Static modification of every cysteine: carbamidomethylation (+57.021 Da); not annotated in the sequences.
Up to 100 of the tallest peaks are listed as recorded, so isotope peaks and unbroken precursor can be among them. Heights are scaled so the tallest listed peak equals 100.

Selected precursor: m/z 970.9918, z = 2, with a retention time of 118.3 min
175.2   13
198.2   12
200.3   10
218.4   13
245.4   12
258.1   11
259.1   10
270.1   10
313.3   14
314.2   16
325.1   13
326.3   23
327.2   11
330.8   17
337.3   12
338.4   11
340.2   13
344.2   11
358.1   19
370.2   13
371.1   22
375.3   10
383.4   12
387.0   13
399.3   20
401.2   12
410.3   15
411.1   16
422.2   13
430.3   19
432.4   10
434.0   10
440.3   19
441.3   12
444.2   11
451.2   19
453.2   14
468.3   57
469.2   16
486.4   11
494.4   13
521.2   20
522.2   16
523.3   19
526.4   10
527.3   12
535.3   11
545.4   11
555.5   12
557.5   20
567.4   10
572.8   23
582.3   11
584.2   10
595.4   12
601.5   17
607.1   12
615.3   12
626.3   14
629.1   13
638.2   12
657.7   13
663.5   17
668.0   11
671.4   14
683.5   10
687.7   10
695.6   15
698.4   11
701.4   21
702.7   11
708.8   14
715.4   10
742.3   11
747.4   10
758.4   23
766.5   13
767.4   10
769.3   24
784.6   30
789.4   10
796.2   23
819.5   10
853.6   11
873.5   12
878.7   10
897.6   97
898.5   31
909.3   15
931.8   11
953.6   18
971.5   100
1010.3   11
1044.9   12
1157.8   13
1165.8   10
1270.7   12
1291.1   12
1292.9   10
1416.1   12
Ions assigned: 430.3 y4, 545.4 y5, 897.6 y9, 1157.8 y11, 1270.7 y12, 258.1 b3, 371.1 b4, 557.5 b5, 671.4 b6, 784.6 b7, 1044.9 b9, 766.5 b7-H2O, 898.5 y9 isotope
Assignment: AEGLWNLFLPPASDPEGK, firm, 99%
PTMs: none | Elemental formula: C90H133N21O27 | Backbone bonds with an ion: 8 of 17 | Protein: Acyl-CoA dehydrogenase, putative (DR_A0196, Q9RYW0) | Species: Deinococcus radiodurans | Observed mass: 1939.969 Da

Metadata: The protease used was trypsin. Ion dissociation was performed by HCD. Fragment masses are of low resolution, good to about 0.5 m/z.